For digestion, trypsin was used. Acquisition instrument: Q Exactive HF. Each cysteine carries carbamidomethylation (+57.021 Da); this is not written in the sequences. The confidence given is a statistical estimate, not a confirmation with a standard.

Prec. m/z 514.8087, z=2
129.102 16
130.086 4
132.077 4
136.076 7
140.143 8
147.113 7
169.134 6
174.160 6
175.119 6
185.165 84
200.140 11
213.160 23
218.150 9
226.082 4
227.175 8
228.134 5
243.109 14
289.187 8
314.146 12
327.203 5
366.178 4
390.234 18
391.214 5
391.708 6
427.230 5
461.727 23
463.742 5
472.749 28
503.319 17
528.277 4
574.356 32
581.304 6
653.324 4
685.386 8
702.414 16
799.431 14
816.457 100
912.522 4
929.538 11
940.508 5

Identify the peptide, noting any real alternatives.
VINQALTAAK, probability 99%

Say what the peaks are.
816.457 is y8 | 185.165 is a2 | 574.356 is y6 | 213.160 is b2 | 390.234 is y4 | 503.319 is y5 | 702.414 is y7 | 129.102 is y1-H2O | 243.109 is internal-NQ | 799.431 is y8-NH3 | 314.146 is internal-NQA | 200.140 is y2-H2O | 929.538 is y9 | 218.150 is y2 | 289.187 is y3 | 685.386 is y7-NH3 | 147.113 is y1 | 427.230 is internal-INQA | 228.134 is internal-IN | 327.203 is b3 | 130.086 is y1-NH3 | 912.522 is y9-NH3

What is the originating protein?
Acetyltransferase (JH395_11355, A0A166A8H6, Lactiplantibacillus plantarum), residues 599 to 608; the same sequence is also encoded elsewhere (other genes: 2).